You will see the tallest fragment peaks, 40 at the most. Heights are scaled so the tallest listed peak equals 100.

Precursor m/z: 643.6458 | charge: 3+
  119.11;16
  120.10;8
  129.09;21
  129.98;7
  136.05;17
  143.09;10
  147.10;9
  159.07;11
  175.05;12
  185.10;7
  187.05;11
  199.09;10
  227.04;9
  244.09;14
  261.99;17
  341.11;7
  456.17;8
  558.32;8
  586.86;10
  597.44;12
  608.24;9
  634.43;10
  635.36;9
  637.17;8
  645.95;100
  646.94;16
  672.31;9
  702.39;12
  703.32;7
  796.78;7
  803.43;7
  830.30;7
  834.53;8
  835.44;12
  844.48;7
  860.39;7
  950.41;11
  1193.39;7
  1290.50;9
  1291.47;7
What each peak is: 175.05 -> y1 +R | 558.32 -> y5 | 672.31 -> y6 +N | 835.44 -> y7 +Y | 950.41 -> y8 +D | 1193.39 -> y10 +GE(+57.02) | 597.44 -> y10(2+) | 1290.50 -> y11 +P | 645.95 -> y11(2+) | 702.39 -> y12(2+) +L | 834.53 -> y14(2+) +YT | 261.99 -> b2 +TC(+57.02) | 244.09 -> y4(2+) or b2-H2O | 136.05 -> immonium Y | 1291.47 -> y11 iso1
Sequence: TC(+57.02)YTLPGE(+57.02)DYNAALKR (60%) or TC(+57.02)YTLPGED(+57.02)YNAALKR (10%)
The site of the modification is ambiguous.
Precursor neutral mass: 1927.916 Da

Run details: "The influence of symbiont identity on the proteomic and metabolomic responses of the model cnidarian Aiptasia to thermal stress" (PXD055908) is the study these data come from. The specimen is from Exaiptasia diaphana. Conditions of this sample: material: host tissue fraction (symbionts removed). For digestion, trypsin was used. Recorded with HCD fragmentation (instrument: Orbitrap Fusion Lumos). Fragment masses are of low resolution, good to about 0.5 m/z.